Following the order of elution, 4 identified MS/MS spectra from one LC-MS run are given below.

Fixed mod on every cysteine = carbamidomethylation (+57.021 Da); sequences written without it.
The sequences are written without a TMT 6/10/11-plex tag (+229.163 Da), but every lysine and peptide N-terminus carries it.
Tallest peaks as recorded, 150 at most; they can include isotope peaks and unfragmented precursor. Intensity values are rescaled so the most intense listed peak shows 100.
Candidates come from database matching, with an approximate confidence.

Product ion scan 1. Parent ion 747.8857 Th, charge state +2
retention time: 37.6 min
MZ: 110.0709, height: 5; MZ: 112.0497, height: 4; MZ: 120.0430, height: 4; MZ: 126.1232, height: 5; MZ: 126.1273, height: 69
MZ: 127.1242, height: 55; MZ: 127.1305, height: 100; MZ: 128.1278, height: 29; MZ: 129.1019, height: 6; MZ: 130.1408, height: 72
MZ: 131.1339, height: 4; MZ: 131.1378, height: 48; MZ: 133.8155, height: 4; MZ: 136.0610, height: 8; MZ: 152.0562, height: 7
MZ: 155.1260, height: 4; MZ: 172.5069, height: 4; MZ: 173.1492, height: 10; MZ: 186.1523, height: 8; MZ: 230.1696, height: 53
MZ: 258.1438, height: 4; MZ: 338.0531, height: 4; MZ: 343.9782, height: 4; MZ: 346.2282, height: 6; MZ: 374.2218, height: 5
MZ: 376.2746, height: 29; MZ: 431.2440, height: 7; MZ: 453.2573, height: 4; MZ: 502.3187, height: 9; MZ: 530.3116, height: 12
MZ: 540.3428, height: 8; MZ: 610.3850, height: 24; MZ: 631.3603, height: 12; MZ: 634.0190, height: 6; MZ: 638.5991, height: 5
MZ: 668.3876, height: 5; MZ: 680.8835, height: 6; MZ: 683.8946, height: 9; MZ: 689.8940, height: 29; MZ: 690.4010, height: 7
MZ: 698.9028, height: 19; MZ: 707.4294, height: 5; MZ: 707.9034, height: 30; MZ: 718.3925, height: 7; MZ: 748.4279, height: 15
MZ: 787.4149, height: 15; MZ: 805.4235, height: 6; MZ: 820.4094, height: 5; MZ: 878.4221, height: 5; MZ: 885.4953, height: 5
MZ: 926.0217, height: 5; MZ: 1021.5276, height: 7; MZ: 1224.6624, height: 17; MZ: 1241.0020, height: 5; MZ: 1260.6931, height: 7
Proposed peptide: GSGVTSS(ph)PHK (0.90)
Bonds covered: 7 of 9; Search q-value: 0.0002
What each peak is:
110.0709	immonium H
126.1232	tag reporter
126.1273	tag reporter
127.1242	tag reporter
127.1305	tag reporter
128.1278	tag reporter
130.1408	tag reporter
131.1339	tag reporter
131.1378	tag reporter
230.1696	whole tag
258.1438	int GVT
346.2282	a2
374.2218	b2
376.2746	y1
431.2440	b3
502.3187	a4
530.3116	b4
610.3850	y3
631.3603	b5
690.4010	a6
698.9028	precursor-H3PO4 2+
718.3925	b6
787.4149	b7-H3PO4
1021.5276	b9-H3PO4

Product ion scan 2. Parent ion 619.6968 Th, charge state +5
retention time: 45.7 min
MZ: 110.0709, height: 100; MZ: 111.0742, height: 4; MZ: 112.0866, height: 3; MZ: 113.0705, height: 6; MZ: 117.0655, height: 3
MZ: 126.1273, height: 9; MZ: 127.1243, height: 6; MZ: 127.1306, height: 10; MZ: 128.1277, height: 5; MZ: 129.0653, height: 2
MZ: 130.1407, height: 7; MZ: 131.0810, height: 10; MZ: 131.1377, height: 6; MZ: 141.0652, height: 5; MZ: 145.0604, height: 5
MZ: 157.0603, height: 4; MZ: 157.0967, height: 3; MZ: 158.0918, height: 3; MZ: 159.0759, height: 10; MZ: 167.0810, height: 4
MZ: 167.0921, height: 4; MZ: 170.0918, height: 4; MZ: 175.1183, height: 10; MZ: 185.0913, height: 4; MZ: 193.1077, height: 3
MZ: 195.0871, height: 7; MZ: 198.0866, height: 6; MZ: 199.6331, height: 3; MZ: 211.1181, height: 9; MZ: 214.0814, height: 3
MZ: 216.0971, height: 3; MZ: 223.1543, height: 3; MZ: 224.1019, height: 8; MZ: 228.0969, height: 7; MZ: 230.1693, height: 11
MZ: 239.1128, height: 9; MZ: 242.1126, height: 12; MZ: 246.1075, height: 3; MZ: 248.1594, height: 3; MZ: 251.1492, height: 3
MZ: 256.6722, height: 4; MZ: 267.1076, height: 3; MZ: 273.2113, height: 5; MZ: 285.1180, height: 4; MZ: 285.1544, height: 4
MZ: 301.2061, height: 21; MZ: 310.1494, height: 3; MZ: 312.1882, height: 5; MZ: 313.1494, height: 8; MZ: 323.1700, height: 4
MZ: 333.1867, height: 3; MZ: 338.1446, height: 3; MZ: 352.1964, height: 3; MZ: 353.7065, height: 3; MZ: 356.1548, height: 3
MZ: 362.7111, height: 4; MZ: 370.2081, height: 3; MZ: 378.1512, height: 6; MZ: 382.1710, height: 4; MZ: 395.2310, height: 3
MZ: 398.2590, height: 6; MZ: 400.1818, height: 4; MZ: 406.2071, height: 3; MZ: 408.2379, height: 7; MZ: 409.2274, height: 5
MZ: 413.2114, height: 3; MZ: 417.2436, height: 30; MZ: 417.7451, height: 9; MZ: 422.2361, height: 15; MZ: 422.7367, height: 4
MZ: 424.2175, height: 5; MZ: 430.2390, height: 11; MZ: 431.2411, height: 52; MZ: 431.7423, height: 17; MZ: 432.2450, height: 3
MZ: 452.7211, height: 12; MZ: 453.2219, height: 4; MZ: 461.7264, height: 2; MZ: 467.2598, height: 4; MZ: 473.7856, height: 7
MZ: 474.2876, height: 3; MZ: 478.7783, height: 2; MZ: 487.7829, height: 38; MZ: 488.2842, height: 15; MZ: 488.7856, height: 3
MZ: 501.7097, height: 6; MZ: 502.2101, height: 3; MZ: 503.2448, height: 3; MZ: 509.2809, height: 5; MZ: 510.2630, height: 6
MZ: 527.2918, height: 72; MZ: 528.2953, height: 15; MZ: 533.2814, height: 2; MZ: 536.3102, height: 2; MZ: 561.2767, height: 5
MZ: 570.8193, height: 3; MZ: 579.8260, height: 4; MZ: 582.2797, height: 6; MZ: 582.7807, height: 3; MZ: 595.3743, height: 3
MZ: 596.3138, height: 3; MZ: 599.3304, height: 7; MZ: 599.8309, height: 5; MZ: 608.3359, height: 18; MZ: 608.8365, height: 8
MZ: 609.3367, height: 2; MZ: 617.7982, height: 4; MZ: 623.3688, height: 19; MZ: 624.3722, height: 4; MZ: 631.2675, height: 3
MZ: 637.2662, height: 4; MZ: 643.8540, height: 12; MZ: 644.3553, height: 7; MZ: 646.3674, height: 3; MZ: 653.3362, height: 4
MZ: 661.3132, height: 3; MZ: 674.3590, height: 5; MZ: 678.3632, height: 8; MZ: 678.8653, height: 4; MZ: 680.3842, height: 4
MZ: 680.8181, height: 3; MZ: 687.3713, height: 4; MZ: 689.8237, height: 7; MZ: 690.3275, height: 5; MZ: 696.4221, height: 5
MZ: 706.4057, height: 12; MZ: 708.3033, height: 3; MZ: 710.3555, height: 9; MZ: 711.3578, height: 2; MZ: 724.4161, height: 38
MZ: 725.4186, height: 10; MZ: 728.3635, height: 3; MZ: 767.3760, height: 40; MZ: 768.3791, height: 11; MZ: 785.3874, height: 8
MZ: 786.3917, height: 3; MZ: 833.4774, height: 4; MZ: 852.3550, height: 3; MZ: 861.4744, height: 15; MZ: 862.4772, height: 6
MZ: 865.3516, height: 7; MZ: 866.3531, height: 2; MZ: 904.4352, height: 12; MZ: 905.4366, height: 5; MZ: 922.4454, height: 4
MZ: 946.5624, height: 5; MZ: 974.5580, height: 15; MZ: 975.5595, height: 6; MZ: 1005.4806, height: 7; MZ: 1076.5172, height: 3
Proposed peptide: APPQTHLPSGASSGTGSASATHGGGS(ph)PPGTR (0.99)
Bonds covered: 18 of 30
What each peak is:
110.0709	immonium H
111.0742	immonium H M+1
112.0866	immonium R-NH3
117.0655	int SG-CO
126.1273	tag reporter
127.1243	tag reporter
127.1306	tag reporter
128.1277	tag reporter
129.0653	int GA
130.1407	tag reporter
131.0810	int AS-CO
131.1377	tag reporter
141.0652	int AS-H2O
145.0604	int SG
157.0967	int PS-CO
158.0918	y1-NH3
159.0759	int AS
167.0810	int PS-H2O
167.0921	int HG-CO
175.1183	y1
185.0913	int PS
195.0871	int HG
198.0866	int SGA-H2O
211.1181	int TH-CO
216.0971	int SGA
223.1543	int HL-CO
224.1019	int PSG-H2O
228.0969	int ASS-H2O
230.1693	whole tag
239.1128	int TH
242.1126	int PSG
246.1075	int ASS
251.1492	int HL
273.2113	a1
301.2061	b1
310.1494	int ATH
313.1494	int PSGA
323.1700	int PPQ
333.1867	y3
352.1964	int THL
398.2590	b2
400.1818	int PSGAS
413.2114	y4-NH3
422.2361	b6-H2O 2+
422.7367	b6-H2O 2+ M+1
424.2175	int PPQT
430.2390	y4
431.2411	b6 2+
431.7423	b6 2+ M+1
432.2450	b6 2+ M+2
452.7211	y10-H3PO4 2+
453.2219	y10-H3PO4 2+ M+1
478.7783	b7-H2O 2+
487.7829	b7 2+
488.2842	b7 2+ M+1
488.7856	b7 2+ M+2
501.7097	y10 2+
502.2101	y10 2+ M+1
503.2448	y11-H3PO4 2+
509.2809	y5-H2O
510.2630	y5-NH3
527.2918	y5
528.2953	y5 M+1
536.3102	b8 2+
561.2767	int PPQTH
570.8193	b9-H2O 2+
579.8260	b9 2+
582.2797	y13-H3PO4 2+
582.7807	y13-H3PO4 2+ M+1
595.3743	a4
596.3138	y6-H3PO4
599.3304	b10-H2O 2+
599.8309	b10-H2O 2+ M+1
608.3359	b10 2+
608.8365	b10 2+ M+1
609.3367	b10 2+ M+2
617.7982	y14-H3PO4 2+
623.3688	b4
624.3722	b4 M+1
631.2675	y13 2+
643.8540	b11 2+
644.3553	b11 2+ M+1
653.3362	y7-H3PO4
661.3132	y15-H3PO4 2+
674.3590	int PPQTHL
678.3632	b12-H2O 2+
678.8653	b12-H2O 2+ M+1
687.3713	b12 2+
689.8237	y16-H3PO4 2+
690.3275	y16-H3PO4 2+ M+1
696.4221	a5
706.4057	b5-H2O
710.3555	y8-H3PO4
711.3578	y8-H3PO4 M+1
724.4161	b5
725.4186	b5 M+1
767.3760	y9-H3PO4
768.3791	y9-H3PO4 M+1
833.4774	a6
852.3550	y19-H2O 2+
861.4744	b6
862.4772	b6 M+1
865.3516	y9
866.3531	y9 M+1
904.4352	y10-H3PO4
905.4366	y10-H3PO4 M+1
946.5624	a7
974.5580	b7
975.5595	b7 M+1
1005.4806	y11-H3PO4
1076.5172	y12-H3PO4

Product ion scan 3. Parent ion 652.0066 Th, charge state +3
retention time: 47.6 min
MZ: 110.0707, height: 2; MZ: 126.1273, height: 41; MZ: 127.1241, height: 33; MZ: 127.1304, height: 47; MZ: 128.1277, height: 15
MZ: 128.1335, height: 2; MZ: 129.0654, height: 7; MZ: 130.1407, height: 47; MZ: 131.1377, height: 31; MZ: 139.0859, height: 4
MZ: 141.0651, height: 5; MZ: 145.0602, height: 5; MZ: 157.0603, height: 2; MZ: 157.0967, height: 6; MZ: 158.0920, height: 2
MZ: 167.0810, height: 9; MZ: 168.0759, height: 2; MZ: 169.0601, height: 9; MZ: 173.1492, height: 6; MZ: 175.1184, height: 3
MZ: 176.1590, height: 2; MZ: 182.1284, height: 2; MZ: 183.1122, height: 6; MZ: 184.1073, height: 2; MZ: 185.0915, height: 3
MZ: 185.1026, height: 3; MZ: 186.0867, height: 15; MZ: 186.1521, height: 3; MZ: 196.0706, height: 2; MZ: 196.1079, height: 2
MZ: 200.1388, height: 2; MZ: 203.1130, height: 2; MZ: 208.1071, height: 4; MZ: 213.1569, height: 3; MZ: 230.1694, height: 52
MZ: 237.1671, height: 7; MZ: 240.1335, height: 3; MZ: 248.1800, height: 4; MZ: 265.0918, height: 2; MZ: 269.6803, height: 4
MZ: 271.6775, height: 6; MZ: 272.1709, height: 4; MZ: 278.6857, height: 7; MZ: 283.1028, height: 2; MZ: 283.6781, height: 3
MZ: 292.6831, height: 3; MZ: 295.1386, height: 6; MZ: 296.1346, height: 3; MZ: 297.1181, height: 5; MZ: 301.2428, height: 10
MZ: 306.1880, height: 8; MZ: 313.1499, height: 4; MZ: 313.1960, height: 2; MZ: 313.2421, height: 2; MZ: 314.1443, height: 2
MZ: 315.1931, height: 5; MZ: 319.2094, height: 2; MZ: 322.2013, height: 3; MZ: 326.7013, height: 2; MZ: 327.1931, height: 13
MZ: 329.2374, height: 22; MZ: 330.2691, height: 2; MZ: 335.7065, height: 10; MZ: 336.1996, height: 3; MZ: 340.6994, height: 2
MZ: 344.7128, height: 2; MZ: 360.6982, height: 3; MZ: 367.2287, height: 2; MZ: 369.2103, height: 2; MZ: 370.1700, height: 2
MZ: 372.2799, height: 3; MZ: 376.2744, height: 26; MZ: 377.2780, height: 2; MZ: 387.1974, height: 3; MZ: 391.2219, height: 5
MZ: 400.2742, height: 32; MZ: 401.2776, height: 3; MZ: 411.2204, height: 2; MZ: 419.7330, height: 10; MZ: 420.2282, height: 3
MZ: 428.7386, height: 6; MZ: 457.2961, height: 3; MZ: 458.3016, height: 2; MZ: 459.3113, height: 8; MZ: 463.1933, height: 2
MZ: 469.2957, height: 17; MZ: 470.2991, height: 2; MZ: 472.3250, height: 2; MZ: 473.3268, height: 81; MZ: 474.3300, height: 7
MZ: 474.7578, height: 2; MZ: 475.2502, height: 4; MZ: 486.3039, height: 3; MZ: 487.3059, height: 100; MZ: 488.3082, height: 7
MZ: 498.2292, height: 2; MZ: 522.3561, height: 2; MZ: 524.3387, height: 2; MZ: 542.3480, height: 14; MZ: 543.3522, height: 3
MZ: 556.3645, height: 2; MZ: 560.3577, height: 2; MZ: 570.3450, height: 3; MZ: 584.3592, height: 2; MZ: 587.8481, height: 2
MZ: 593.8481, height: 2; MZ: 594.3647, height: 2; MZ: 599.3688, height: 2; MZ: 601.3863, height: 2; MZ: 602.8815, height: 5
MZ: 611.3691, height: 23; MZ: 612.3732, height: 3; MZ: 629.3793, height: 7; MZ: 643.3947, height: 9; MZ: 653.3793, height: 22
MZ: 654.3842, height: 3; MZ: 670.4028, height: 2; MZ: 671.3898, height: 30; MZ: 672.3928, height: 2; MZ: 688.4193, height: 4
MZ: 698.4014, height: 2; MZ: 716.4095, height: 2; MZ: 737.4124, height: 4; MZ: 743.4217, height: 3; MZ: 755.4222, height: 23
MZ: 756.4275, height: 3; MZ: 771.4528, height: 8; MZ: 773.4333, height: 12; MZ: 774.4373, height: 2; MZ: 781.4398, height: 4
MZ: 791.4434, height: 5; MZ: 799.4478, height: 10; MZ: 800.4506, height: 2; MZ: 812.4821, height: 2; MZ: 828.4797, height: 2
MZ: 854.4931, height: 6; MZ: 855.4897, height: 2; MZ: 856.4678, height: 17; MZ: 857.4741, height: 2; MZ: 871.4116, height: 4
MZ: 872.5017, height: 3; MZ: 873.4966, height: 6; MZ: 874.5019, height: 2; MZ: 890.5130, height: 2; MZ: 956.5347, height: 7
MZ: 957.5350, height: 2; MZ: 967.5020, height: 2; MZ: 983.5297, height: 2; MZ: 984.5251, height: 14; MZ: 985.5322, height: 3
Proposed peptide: VASPSQGQVGSSS(ph)PK (0.98)
Bonds covered: 11 of 14
What each peak is:
126.1273	tag reporter
127.1241	tag reporter
127.1304	tag reporter
128.1277	tag reporter
128.1335	tag reporter
130.1407	tag reporter
131.1377	tag reporter
145.0602	int GS
157.0967	int VG
158.0920	int QG-CO
167.0810	int SP-H2O
185.0915	int SP
186.0867	int QG
230.1694	whole tag
237.1671	y2 2+
271.6775	y3-H3PO4 2+
295.1386	int PSQ-H2O
301.2428	a1
313.1499	int PSQ
314.1443	int QGQ
315.1931	y4-H3PO4 2+
329.2374	b1
370.1700	int PSQG
372.2799	a2
376.2744	y1
377.2780	y1 M+1
400.2742	b2
401.2776	b2 M+1
459.3113	a3
469.2957	b3-H2O
470.2991	b3-H2O M+1
473.3268	y2
474.3300	y2 M+1
487.3059	b3
488.3082	b3 M+1
498.2292	int PSQGQ
542.3480	y3-H3PO4
543.3522	y3-H3PO4 M+1
556.3645	a4
584.3592	b4
629.3793	y4-H3PO4
643.3947	a5
671.3898	b5
672.3928	b5 M+1
716.4095	y5-H3PO4
771.4528	a6
773.4333	y6-H3PO4
774.4373	y6-H3PO4 M+1
781.4398	b6-H2O
799.4478	b6
800.4506	b6 M+1
828.4797	a7
856.4678	b7
857.4741	b7 M+1
871.4116	y6
872.5017	y7-H3PO4
956.5347	a8
957.5350	a8 M+1
967.5020	b8-NH3
984.5251	b8
985.5322	b8 M+1

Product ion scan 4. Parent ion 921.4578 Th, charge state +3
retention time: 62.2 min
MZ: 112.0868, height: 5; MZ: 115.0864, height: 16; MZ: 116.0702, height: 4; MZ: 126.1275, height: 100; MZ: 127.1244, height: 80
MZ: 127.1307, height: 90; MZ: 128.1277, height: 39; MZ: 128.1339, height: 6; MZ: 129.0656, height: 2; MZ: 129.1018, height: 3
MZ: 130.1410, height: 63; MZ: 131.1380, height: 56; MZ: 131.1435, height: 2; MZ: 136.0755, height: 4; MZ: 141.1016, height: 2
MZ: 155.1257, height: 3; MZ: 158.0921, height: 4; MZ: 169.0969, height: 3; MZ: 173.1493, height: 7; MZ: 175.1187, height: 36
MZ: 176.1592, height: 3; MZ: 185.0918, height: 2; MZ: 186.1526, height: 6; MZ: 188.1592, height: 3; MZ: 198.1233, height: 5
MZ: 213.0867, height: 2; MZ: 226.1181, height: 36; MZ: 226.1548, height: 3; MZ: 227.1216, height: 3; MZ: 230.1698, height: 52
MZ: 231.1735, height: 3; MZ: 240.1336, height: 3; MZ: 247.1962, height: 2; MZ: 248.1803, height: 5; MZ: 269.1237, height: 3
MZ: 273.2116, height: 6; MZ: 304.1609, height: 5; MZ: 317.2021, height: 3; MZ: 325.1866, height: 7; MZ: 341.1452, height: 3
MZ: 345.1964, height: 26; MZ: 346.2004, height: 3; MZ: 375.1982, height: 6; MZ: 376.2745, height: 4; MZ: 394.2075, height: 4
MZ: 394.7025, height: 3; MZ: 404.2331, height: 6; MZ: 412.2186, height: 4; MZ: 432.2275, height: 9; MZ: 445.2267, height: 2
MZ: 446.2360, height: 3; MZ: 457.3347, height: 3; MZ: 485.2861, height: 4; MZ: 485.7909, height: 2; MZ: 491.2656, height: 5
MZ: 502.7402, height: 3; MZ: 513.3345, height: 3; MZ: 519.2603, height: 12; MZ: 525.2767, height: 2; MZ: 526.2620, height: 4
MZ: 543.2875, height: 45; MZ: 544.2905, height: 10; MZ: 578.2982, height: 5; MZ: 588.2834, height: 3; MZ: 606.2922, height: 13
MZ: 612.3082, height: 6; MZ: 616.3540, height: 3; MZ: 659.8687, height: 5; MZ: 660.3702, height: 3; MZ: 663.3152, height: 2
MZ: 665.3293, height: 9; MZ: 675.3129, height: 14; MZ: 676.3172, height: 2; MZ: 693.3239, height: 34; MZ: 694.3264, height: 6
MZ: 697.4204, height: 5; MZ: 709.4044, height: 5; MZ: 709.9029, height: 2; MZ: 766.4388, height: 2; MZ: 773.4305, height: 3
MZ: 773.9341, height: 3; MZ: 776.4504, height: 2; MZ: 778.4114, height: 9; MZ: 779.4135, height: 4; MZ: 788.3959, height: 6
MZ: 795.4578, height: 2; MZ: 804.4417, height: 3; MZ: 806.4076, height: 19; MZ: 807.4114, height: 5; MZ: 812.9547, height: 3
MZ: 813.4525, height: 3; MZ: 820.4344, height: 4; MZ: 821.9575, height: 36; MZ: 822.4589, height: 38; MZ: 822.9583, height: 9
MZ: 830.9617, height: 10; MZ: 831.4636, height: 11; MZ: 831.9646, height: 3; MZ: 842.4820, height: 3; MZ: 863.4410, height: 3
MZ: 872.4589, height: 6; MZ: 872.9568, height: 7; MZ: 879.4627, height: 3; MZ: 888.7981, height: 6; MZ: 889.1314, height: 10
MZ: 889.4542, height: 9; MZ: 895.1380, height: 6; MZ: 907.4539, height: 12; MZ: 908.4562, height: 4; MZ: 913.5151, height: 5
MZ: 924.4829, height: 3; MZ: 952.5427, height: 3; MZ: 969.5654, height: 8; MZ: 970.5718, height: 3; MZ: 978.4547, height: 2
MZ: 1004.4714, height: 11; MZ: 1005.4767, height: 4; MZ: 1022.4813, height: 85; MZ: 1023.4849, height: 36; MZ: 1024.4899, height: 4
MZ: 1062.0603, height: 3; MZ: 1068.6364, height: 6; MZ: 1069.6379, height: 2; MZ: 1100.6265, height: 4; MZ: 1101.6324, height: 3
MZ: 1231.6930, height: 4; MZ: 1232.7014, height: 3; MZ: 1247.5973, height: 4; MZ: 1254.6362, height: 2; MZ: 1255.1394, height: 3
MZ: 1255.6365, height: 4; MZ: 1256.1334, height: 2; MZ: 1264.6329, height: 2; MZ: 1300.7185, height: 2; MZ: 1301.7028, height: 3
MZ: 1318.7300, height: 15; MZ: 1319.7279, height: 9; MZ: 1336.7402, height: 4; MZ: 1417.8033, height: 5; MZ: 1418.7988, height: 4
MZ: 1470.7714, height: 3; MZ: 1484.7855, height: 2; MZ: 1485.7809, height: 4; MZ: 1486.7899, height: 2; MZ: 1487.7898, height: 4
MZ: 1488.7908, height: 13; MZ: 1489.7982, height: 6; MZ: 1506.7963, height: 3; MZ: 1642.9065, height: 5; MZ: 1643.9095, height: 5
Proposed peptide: DSSSSLTDPQVSYVKS(ph)PAAER (0.99)
Bonds covered: 14 of 20
What each peak is:
112.0868	immonium R-NH3
126.1275	tag reporter
127.1244	tag reporter
127.1307	tag reporter
128.1277	tag reporter
128.1339	tag reporter
130.1410	tag reporter
131.1380	tag reporter
131.1435	tag reporter
136.0755	immonium Y
141.1016	int PA-CO
158.0921	y1-NH3
169.0969	int PA
175.1187	y1
185.0918	int DP-CO
198.1233	int PQ-CO
213.0867	int DP
226.1181	int PQ
227.1216	int PQ M+1
230.1698	whole tag
231.1735	whole tag M+1
240.1336	int PAA
304.1609	y2
317.2021	a1
325.1866	int PQV
341.1452	int DPQ
345.1964	b1
346.2004	b1 M+1
375.1982	y3
404.2331	a2
412.2186	int PQVS
432.2275	b2
446.2360	y4
457.3347	int VK
485.2861	y7-H3PO4 2+
485.7909	y7-H3PO4 2+ M+1
491.2656	a3
519.2603	b3
525.2767	y5-H2O
526.2620	y5-NH3
543.2875	y5
544.2905	y5 M+1
578.2982	a4
588.2834	b4-H2O
606.2922	b4
612.3082	y6-H3PO4
616.3540	y9-H3PO4 2+
659.8687	y10-H3PO4 2+
660.3702	y10-H3PO4 2+ M+1
665.3293	a5
675.3129	b5-H2O
676.3172	b5-H2O M+1
693.3239	b5
694.3264	b5 M+1
709.4044	y11-H3PO4 2+
709.9029	y11-H3PO4 2+ M+1
773.4305	y12-H3PO4 2+
773.9341	y12-H3PO4 2+ M+1
778.4114	a6
779.4135	a6 M+1
788.3959	b6-H2O
806.4076	b6
807.4114	b6 M+1
821.9575	y13-H3PO4 2+
822.4589	y13-H3PO4 2+ M+1
822.9583	y13-H3PO4 2+ M+2
879.4627	y14-H3PO4 2+
888.7981	precursor-H3PO4 3+
889.1314	precursor-H3PO4 3+ M+1
907.4539	b7
908.4562	b7 M+1
969.5654	y7-H3PO4
970.5718	y7-H3PO4 M+1
1004.4714	b8-H2O
1005.4767	b8-H2O M+1
1022.4813	b8
1023.4849	b8 M+1
1024.4899	b8 M+2
1068.6364	y8-H3PO4
1069.6379	y8-H3PO4 M+1
1231.6930	y9-H3PO4
1232.7014	y9-H3PO4 M+1
1247.5973	b10
1318.7300	y10-H3PO4
1319.7279	y10-H3PO4 M+1
1417.8033	y11-H3PO4
1418.7988	y11-H3PO4 M+1
1642.9065	y13-H3PO4
1643.9095	y13-H3PO4 M+1

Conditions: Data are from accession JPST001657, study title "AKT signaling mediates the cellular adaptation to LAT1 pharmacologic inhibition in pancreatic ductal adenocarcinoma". Sampled organism(s): Homo sapiens. The protein sample was treated with trypsin for digestion. MS/MS acquired on Q Exactive.